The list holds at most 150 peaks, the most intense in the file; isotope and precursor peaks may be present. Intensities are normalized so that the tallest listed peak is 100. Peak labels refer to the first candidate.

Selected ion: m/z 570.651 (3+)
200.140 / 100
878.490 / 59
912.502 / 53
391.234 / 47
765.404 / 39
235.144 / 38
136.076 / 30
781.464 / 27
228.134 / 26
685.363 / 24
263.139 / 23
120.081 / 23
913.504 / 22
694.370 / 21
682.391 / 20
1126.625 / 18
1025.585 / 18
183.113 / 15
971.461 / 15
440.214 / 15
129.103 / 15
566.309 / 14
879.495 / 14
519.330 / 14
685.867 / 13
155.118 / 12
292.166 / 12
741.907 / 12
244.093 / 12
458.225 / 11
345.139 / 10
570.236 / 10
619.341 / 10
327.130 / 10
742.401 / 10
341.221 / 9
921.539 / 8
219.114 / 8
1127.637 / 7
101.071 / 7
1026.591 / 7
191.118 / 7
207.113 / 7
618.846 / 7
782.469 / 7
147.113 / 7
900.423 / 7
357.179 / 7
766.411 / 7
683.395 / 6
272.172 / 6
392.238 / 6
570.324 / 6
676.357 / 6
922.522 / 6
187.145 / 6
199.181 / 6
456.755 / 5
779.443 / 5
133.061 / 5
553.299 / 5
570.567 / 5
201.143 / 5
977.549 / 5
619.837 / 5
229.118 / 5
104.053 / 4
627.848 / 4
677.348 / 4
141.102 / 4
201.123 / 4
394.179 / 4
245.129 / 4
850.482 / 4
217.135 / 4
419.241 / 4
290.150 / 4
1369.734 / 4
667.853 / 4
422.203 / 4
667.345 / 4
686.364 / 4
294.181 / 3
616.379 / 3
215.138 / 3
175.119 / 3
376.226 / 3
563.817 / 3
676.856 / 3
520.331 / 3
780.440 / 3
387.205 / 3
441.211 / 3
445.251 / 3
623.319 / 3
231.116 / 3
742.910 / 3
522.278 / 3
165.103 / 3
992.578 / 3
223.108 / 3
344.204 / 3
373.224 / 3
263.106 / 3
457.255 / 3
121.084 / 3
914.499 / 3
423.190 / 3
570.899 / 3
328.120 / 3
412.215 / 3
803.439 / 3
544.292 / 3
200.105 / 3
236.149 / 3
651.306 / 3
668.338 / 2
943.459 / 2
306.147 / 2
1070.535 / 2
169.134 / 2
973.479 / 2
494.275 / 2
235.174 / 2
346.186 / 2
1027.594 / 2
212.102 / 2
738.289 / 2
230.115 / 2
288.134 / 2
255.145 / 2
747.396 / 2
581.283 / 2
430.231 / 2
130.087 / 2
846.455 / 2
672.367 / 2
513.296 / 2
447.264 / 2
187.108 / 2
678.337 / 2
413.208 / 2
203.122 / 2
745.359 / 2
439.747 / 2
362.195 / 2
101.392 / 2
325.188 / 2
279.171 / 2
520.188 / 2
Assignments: 147.113 y1 +K; 294.181 y2 +F; 391.234 y3 +P; 519.330 y4 +K; 682.391 y5 +Y; 781.464 y6 +V; 912.502 y7 +M; 456.755 y7++; 1025.585 y8 +I; 513.296 y8++; 1126.625 y9 +T; 563.817 y9++; 627.848 y10++ +Q; 1369.734 y11 +D; 741.907 y12++ +I; 228.134 b2 +NL; 341.221 b3 +I; 129.103 y1-H2O; 130.087 y1-NH3; 373.224 y3-H2O; 618.846 y10-H2O++; 619.341 y10-NH3++; 676.357 y11-H2O++; 667.345 b6-H2O; 200.140 a2; 187.145 internal TI-CO; 201.123 internal ID-CO; 203.122 internal MV-CO; 212.102 internal QT-H2O; 215.138 internal TI; 217.135 internal PF-CO; 229.118 internal ID; 230.115 internal QT; 231.116 internal MV; 235.144 internal VY-CO; 244.093 internal DQ; 245.129 internal PF; 263.139 internal VY; 292.166 internal YK; 327.130 internal DQT-H2O; 344.204 internal IMV; 345.139 internal DQT; 357.179 internal IDQ; 394.179 internal MVY; 445.251 internal TIMV; 458.225 internal IDQT; 522.278 internal MVYK; 101.071 immonium Q; 104.053 immonium M; 120.081 immonium F; 136.076 immonium Y; 121.084 immonium F 13C; 201.143 a2 13C; 236.149 internal VY-CO 13C; 392.238 y3 13C; 457.255 y7++ 13C; 520.331 y4 13C; 619.837 y10-NH3++ 13C; 676.856 y11-H2O++ 13C; 683.395 y5 13C; 782.469 y6 13C; 913.504 y7 13C; 914.499 y7 13C2; 1026.591 y8 13C; 1027.594 y8 13C2; 1127.637 y9 13C
Best match: NLIDQTIMVYKPFK, probability 0.99
PTMs: none; Theoretical neutral mass: 1708.9222 Da; Intensity explained: 60%; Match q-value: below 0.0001; Order not fixed by the main ion series: N1-L2
Likely also present: FAAAYGIWLK, charge 2, m/z 570.32; its peaks: 219.114 b2; 290.150 b3; 616.379 y5; 779.443 y6; 850.482 y7

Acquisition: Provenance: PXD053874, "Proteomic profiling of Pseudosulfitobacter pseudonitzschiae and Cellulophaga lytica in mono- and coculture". Species in the dataset: Cellulophaga lytica and Pseudosulfitobacter pseudonitzschiae. Sample conditions: material: cells from agar colonies; medium: RMAR agar (1.2% agar). Proteins were cut into peptides with trypsin. Data were collected with HCD fragmentation on Orbitrap Exploris 480.